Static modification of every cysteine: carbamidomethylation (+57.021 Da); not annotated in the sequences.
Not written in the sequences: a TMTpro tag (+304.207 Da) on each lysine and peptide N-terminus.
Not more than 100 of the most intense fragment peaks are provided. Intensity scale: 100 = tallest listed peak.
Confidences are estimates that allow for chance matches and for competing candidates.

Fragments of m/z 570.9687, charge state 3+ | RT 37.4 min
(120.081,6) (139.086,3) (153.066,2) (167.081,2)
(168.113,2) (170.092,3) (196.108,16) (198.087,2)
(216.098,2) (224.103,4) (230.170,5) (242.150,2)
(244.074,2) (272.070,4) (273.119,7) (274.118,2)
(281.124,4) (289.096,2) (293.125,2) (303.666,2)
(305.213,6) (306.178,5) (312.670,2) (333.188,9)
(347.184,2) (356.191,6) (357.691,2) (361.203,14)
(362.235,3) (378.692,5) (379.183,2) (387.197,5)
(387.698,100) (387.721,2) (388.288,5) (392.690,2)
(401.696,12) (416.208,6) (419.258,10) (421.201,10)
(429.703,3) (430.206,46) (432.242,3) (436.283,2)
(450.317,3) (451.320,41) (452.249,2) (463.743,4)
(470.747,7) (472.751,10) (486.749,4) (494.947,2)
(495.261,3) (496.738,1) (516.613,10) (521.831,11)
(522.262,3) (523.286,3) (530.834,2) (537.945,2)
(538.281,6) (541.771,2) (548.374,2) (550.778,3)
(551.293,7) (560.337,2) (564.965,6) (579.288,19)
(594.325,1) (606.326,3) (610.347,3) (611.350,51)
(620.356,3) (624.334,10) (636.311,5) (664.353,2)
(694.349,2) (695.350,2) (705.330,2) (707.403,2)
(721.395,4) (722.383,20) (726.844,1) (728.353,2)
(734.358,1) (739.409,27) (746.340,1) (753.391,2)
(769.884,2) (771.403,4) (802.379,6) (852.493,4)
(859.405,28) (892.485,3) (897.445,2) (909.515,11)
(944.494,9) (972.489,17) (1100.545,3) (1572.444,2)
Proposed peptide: GGCGS[Dehydrated]PGLQCK (prob. 0.90)
Modifications: dehydration on S5 | Monoisotopic mass: 1709.8838 Da | Mass error: +0.3 ppm | Intensity explained: 41% | Cleavages seen: 10 of 10 | Neutral mass: 1709.884 Da | Order not fixed by the main ion series: none
Fragment annotation:
  451.320 y1
  611.350 y2
  306.178 y2(2+)
  739.409 y3
  852.493 y4
  909.515 y5
  362.235 b1
  419.258 b2
  579.288 b3
  636.311 b4
  705.330 b5
  802.379 b6
  859.405 b7
  972.489 b8
  1100.545 b9
  594.325 y2-17
  721.395 y3-18
  722.383 y3-17
  892.485 y5-17
  551.293 a3
  944.494 a8
  564.965 precursor-18(3+)
  224.103 internal-GS[Dehydrated]P
  281.124 internal-GS[Dehydrated]PG
  305.213 whole tag

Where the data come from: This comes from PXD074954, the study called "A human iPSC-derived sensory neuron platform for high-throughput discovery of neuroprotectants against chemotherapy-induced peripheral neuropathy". The sample was prepared from Homo sapiens. Sample conditions: run type: fraction series; extract: Fe-NTA phosphopeptide enrichment; fraction: 10. The proteins were cleaved with trypsin. Measured on Orbitrap Ascend (HCD).